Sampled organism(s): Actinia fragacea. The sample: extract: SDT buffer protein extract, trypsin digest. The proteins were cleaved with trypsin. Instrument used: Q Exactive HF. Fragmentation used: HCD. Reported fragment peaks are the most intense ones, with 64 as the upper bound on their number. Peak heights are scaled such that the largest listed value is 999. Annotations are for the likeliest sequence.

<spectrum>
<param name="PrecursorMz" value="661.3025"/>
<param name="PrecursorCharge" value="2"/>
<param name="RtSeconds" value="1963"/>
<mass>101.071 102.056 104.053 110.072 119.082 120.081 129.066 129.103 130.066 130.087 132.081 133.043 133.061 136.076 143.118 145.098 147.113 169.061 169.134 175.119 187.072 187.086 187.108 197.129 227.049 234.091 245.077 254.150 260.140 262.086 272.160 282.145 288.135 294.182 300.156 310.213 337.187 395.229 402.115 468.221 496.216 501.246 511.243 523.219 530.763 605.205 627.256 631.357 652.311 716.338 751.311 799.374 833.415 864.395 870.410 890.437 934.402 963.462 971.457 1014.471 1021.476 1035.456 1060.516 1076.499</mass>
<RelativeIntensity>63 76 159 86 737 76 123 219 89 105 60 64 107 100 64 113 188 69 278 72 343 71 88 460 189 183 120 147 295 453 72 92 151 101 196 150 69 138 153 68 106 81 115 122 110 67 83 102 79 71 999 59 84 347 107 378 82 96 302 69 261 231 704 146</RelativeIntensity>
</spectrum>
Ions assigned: E immonium at 102.06; M immonium at 104.05; y1-H2O at 129.10; y1-NH3 at 130.09; C(cam) immonium at 133.04; y1 at 147.11; a2 at 234.09; b2 at 262.09; internal PVL at 310.21; y4 at 523.22; y9^2 at 530.76; internal PMSC(+57.02)E at 605.21; y6 at 751.31; b7 at 799.37; y7 at 864.40; y8 at 963.46; y9 at 1060.52
Sequences that fit:
  TC(+57.02)PVLPMSC(+57.02)EK, 99%
Mods: carbamidomethylation on C2 and carbamidomethylation on C9
Molecular formula: C54H92N14O18S3
Theoretical neutral mass: 1320.5876 Da
Precursor error: +2.1 ppm
Intensity explained: 37%
Cleavages seen: 6 of 10
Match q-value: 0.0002
Protein match: Uncharacterized protein LOC116296511 (LOC116296511, A0A6P8HYL2)
Position in protein: 176-186
Neutral mass: 1320.590 Da
Order taken from the database: T1-C2, P6-M7, S8-E10